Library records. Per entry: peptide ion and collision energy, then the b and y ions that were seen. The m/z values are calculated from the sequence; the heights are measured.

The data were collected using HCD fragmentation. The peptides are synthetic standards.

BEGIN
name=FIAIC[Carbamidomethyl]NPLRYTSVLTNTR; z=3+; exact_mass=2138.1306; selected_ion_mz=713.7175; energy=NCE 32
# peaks
175.119 : 0.06 (y1)
261.160 : 0.26 (b2)
332.197 : 0.13 (b3)
390.210 : 0.02 (y3)
491.257 : 0.05 (y4)
604.341 : 0.07 (y5)
605.831 : 0.02 (y10^2)
703.410 : 0.03 (y6)
710.899 : 0.12 (y12^2)
767.920 : 0.09 (y13^2)
790.442 : 0.07 (y7)
847.936 : 0.38 (y14^2)
891.489 : 0.02 (y8)
904.478 : 0.24 (y15^2)
932.493 : 0.02 (b16^2)
939.996 : 1.00 (y16^2)
996.538 : 0.05 (y17^2)
1054.553 : 0.03 (y9)
END

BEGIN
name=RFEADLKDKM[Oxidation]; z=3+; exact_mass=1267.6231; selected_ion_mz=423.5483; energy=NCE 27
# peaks
166.053 : 0.09 (y1)
269.139 : 0.07 (y4^2)
294.148 : 0.04 (y2)
304.177 : 0.03 (b2)
325.681 : 0.78 (y5^2)
383.194 : 0.02 (y6^2)
409.175 : 0.20 (y3)
418.713 : 0.04 (y7^2)
433.219 : 0.13 (b3)
488.248 : 0.05 (b8^2)
504.257 : 0.07 (b4)
537.270 : 0.22 (y4)
552.296 : 0.08 (b9^2)
619.283 : 1.00 (b5)
650.354 : 0.03 (y5)
732.367 : 0.07 (b6)
765.381 : 0.01 (y6)
860.462 : 0.02 (b7)
975.489 : 0.02 (b8)
END

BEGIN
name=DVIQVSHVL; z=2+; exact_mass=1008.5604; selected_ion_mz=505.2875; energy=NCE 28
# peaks
132.102 : 0.14 (y1)
215.103 : 1.00 (b2)
228.134 : 0.03 (y4^2)
231.170 : 0.05 (y2)
328.187 : 0.23 (b3)
341.698 : 0.08 (y6^2)
368.229 : 0.21 (y3)
398.240 : 0.49 (y7^2)
455.261 : 0.39 (y4)
456.245 : 0.15 (b4)
554.330 : 0.77 (y5)
682.388 : 0.86 (y6)
779.405 : 0.04 (b7)
795.472 : 0.79 (y7)
878.473 : 0.04 (b8)
END

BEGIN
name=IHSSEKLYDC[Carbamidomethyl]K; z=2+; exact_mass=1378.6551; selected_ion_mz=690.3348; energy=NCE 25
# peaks
147.113 : 0.06 (y1)
251.150 : 0.79 (b2)
307.143 : 0.80 (y2)
338.182 : 0.11 (b3)
422.170 : 0.10 (y3)
425.214 : 0.03 (b4)
554.257 : 0.07 (b5)
565.263 : 0.04 (y9^2)
585.234 : 0.09 (y4)
617.282 : 0.04 (b10^2)
633.793 : 0.73 (y10^2)
682.352 : 0.04 (b6)
698.318 : 0.08 (y5)
795.436 : 0.06 (b7)
826.413 : 0.07 (y6)
955.455 : 0.03 (y7)
958.499 : 0.06 (b8)
1042.487 : 0.14 (y8)
1073.526 : 0.51 (b9)
1129.519 : 1.00 (y9)
1233.557 : 0.04 (b10)
END

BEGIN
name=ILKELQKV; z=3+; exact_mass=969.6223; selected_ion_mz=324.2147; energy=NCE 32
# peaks
118.086 : 0.19 (y1)
246.181 : 1.00 (y2)
372.734 : 0.34 (y6^2)
374.240 : 0.19 (y3)
429.276 : 0.11 (y7^2)
484.313 : 0.14 (b4)
487.324 : 0.21 (y4)
616.366 : 0.55 (y5)
744.461 : 0.40 (y6)
END

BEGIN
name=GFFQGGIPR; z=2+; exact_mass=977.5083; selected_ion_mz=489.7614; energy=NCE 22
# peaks
175.119 : 0.02 (y1)
205.097 : 0.21 (b2)
272.172 : 0.39 (y2)
314.182 : 0.10 (y6^2)
352.166 : 0.20 (b3)
385.256 : 0.04 (y3)
387.716 : 0.82 (y7^2)
442.277 : 0.16 (y4)
461.251 : 0.04 (y8^2)
480.224 : 0.06 (b4)
499.299 : 1.00 (y5)
537.246 : 0.03 (b5)
594.267 : 0.02 (b6)
627.357 : 0.48 (y6)
707.351 : 0.08 (b7)
774.426 : 0.27 (y7)
END